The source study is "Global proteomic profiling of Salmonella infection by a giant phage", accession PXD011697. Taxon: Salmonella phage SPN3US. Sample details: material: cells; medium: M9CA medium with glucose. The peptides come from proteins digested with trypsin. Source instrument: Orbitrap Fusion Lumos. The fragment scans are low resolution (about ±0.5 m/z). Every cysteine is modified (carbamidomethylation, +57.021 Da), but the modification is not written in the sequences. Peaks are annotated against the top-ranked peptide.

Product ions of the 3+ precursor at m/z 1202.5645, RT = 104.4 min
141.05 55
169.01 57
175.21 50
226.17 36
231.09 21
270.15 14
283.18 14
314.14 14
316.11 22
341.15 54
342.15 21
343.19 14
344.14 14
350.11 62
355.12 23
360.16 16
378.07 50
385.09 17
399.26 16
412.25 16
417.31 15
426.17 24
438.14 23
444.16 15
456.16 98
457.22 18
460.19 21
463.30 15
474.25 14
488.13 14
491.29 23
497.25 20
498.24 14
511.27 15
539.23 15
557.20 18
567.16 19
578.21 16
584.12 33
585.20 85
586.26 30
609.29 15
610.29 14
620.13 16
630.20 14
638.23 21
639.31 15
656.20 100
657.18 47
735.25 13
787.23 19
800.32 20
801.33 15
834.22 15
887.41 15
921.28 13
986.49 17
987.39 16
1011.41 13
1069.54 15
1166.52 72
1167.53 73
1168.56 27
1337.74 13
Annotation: 175.21 (y1 +R); 460.19 (y4 +GID); 800.32 (y8); 1069.54 (y11 +PTA); 1166.52 (y12 +P); 584.12 (y12^2+); 169.01 (b2 +(+26)-AA); 226.17 (b3 +G); 341.15 (b4 +D); 456.16 (b5 +D); 585.20 (b6 +E); 656.20 (b7 +A); 787.23 (b8 +M); 438.14 (b5-H2O); 567.16 (b6-H2O); 638.23 (b7-H2O); 141.05 (a2); 557.20 (a6); 630.20 (y6 or y19^3+); 457.22 (b5 isotope); 586.26 (b6 isotope); 657.18 (b7 isotope)
Candidate peptides: {"(+26)-AAGDDEAMFYDEDYVTALEHGLPPTAGLGIGIDR": 0.40}